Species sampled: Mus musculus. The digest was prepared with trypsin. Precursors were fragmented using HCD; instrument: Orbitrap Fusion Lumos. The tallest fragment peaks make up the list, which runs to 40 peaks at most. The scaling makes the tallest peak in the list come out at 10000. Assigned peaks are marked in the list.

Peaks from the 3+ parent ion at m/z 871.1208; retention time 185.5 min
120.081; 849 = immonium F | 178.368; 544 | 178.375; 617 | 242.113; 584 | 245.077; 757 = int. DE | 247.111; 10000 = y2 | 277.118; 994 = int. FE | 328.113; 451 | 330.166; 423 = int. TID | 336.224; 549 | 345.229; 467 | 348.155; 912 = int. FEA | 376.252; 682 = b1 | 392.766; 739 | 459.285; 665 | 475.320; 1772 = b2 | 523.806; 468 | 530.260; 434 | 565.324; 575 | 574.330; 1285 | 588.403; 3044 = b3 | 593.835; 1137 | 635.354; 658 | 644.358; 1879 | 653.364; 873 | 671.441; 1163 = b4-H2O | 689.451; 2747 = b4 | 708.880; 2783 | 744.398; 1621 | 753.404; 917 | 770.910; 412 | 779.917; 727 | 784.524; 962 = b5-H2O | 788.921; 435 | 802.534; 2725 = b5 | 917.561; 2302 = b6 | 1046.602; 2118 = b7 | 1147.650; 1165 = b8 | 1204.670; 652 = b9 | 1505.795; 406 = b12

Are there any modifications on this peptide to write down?
Yes (a TMTpro tag on the N-terminus).

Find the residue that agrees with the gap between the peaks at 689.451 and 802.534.
Peak-to-peak difference 113.083; matches leucine or isoleucine (L/I), residue mass 113.084.

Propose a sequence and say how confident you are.
(tmtpro)-AVLTIDETGTEAAAATVFEAVPM
Est. probability: 99%
Alternative assignments: none

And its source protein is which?
Alpha-1-antitrypsin 1-2 (Serpina1b, P22599), residues 355 to 377.

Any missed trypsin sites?
Missed cleavages: none.